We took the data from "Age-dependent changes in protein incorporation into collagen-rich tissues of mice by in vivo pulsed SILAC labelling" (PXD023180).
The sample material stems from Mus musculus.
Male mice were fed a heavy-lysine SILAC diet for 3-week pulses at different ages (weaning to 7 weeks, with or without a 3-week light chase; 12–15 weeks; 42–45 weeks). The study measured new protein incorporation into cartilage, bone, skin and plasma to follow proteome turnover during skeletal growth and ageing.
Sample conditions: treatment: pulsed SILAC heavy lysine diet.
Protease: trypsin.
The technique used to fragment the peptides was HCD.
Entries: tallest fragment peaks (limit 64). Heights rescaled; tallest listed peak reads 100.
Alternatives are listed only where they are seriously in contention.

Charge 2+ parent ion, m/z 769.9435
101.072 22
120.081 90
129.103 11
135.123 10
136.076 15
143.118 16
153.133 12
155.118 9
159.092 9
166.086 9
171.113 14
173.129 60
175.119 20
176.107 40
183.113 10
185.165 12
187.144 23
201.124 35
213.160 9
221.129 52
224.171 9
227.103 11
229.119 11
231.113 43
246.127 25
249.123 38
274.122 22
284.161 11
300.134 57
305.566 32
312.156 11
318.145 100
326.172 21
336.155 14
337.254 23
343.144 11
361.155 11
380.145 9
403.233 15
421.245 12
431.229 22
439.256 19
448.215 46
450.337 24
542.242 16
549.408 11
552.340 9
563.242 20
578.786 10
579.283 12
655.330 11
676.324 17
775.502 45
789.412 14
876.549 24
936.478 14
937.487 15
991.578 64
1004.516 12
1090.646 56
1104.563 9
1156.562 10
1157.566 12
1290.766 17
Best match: FTSIVDTPEVILAK[Label:13C(6)] [very strong]
Explained intensity: 58% | Bonds covered: 11 of 13 | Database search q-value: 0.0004 | Source protein: Nebulin (Neb, A0A571BF58) | Organism: Mus musculus | Observed mass: 1537.872 Da | Stretches of unproven order: F1-T2, P8-E9
Assigned peaks:
  318.145 b3-H2O
  120.081 Imm-F
  991.578 y9
  173.129 internal-SI-CO
  1090.646 y10
  221.129 a2
  775.502 y7
  231.113 b2-H2O
  249.123 b2
  201.124 internal-SI
  450.337 y4
  876.549 y8
  337.254 y3
  431.229 b4-H2O
  326.172 internal-PEV
  439.256 internal-PEVI
  1290.766 y12
  336.155 b3
  185.165 internal-IV-CO
  153.133 y1
  229.119 internal-EV
  227.103 internal-PE
  549.408 y5
  135.123 y1-H2O
  183.113 internal-SI-H2O
  552.340 internal-PEVIL
  213.160 internal-IV
  224.171 y2